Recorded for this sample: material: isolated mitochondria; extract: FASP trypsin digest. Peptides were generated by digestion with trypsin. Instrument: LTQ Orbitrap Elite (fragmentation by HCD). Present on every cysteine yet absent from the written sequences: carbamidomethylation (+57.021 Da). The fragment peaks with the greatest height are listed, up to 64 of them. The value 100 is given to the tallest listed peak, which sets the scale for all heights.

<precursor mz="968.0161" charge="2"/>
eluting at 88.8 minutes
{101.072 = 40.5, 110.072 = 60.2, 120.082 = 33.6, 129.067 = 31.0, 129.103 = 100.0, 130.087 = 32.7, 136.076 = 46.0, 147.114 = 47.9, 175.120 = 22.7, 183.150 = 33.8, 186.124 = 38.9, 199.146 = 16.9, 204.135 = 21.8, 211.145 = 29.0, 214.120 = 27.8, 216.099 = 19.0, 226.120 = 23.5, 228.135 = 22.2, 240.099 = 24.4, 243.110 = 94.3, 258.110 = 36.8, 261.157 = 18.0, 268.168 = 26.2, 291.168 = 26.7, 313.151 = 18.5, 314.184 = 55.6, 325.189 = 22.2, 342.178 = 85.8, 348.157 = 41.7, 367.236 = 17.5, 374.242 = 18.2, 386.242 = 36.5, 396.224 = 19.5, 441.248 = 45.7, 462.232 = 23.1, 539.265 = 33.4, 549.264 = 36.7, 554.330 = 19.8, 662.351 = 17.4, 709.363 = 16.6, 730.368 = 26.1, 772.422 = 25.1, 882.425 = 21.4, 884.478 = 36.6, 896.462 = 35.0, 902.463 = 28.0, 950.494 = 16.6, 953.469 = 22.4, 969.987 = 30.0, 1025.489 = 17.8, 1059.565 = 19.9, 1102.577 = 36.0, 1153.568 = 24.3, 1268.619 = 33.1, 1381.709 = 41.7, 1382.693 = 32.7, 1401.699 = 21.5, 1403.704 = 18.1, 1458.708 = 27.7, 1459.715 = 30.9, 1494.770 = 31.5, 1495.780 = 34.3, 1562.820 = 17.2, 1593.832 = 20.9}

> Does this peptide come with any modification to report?
No, none.

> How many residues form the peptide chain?
Its length is 19 residues.

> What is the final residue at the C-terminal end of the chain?
Lysine, written K.

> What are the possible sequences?
GANVVLLDKESFLSGNSGK 0.99

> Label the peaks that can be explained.
147.114  y1 +K
204.135  y2 +G
291.168  y3 +S
462.232  y5 +GN
549.264  y6 +S
662.351  y7 +L
896.462  y9 +SF
1025.489  y10 +E
1268.619  y12 +DK
1381.709  y13 +L
1494.770  y14 +L
129.067  b2 +GA
243.110  b3 +N
342.178  b4 +V
441.248  b5 +V
554.330  b6 +L
129.103  y1-18
130.087  y1-17
186.124  y2-18
101.072  a2
314.184  a4
120.082  imm F
1495.780  y14 13C

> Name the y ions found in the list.
y1, y2, y3, y5, y6, y7, y9, y10, y12, y13 and y14.